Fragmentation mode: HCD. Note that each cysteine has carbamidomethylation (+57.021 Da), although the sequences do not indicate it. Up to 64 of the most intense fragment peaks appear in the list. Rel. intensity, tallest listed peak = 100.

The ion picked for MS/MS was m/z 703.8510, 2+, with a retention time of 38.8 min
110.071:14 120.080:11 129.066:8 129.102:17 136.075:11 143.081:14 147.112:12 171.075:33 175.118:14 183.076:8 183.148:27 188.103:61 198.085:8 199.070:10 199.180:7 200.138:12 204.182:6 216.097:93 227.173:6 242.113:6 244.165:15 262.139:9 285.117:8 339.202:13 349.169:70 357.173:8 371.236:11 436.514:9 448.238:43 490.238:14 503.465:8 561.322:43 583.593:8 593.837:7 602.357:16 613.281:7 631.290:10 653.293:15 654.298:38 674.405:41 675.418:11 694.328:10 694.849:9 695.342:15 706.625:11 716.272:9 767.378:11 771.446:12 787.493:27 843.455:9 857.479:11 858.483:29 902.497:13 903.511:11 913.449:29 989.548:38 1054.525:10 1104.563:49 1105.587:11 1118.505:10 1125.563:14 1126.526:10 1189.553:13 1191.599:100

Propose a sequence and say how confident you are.
NTSDSDIILVSDK
Posterior probability: 0.99
Other candidates: none

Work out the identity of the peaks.
129.102 [y1-H2O]; 147.112 [y1]; 188.103 [a2]; 198.085 [b2-H2O]; 199.070 [b2-NH3]; 199.180 [II-CO internal]; 216.097 [b2]; 227.173 [II internal]; 262.139 [y2]; 285.117 [b3-H2O]; 349.169 [y3]; 448.238 [y4]; 561.322 [y5]; 674.405 [y6]; 694.849 [precursor-H2O²⁺]; 695.342 [precursor-NH3²⁺]; 716.272 [b7-NH3]; 787.493 [y7]; 989.548 [y9]; 1104.563 [y10]; 1191.599 [y11]